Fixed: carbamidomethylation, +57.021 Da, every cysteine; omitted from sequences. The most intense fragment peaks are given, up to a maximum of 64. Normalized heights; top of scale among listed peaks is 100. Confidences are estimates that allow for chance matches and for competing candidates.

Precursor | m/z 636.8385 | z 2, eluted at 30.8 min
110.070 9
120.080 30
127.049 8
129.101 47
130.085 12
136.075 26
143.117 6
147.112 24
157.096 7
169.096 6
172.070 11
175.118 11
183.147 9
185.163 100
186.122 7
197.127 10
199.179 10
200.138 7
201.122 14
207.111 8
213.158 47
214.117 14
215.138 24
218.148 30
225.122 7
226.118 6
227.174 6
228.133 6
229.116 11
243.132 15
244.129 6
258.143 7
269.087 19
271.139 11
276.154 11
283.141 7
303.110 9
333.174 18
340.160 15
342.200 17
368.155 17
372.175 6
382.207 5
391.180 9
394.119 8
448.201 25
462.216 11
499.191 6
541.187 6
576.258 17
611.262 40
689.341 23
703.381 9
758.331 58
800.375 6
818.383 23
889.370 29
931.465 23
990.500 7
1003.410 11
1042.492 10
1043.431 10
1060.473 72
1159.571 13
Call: no confident match

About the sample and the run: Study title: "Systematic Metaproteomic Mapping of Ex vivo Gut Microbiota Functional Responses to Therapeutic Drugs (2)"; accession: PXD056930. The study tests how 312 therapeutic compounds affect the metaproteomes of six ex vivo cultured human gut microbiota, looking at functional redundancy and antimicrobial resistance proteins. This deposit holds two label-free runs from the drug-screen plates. Sample details: organism: human gut metagenome; material: feces (ex vivo cultured gut microbiota). Enzyme used for proteolysis: trypsin. Tandem mass spectra were obtained on Orbitrap Exploris 480 by means of HCD fragmentation.